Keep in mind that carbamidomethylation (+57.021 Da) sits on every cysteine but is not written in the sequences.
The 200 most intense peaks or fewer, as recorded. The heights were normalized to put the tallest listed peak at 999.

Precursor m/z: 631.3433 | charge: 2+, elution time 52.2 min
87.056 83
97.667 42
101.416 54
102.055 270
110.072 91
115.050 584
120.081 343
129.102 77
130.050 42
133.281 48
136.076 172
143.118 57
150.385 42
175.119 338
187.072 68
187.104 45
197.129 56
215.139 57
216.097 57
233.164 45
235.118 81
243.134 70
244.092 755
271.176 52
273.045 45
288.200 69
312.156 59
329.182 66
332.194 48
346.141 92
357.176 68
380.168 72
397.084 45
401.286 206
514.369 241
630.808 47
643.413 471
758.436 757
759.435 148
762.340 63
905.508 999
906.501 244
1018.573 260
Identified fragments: 87.056 is a2 | 102.055 is imm. E | 115.050 is b2 | 120.081 is imm. F | 175.119 is y1 | 187.072 is internal-GE | 215.139 is internal-EL-CO | 216.097 is a3 | 243.134 is internal-EL | 244.092 is b3 | 271.176 is y2-NH3 | 288.200 is y2 | 329.182 is a4 | 357.176 is b4 | 401.286 is y3 | 514.369 is y4 | 643.413 is y5 | 758.436 is y6 | 759.435 is y6 13C | 905.508 is y7
Putative peptide: GGELFDEIILR
Chance of being right: 99%
Next best: none
Modified residues: none
Chemical formula: C57H92N14O18
Error: +0.5 ppm
Share of listed intensity explained: 76%
Cleavages seen: 9 of 10
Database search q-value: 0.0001
From protein: Calcium-dependent protein kinase 1 (TGGT1_305860, A0A125YQG3)
Organism: Toxoplasma gondii

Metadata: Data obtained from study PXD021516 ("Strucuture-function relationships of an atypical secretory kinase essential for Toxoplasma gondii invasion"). The material is from Toxoplasma gondii GT1. The enzyme used for digestion was trypsin. The measurements were made on Q Exactive Plus.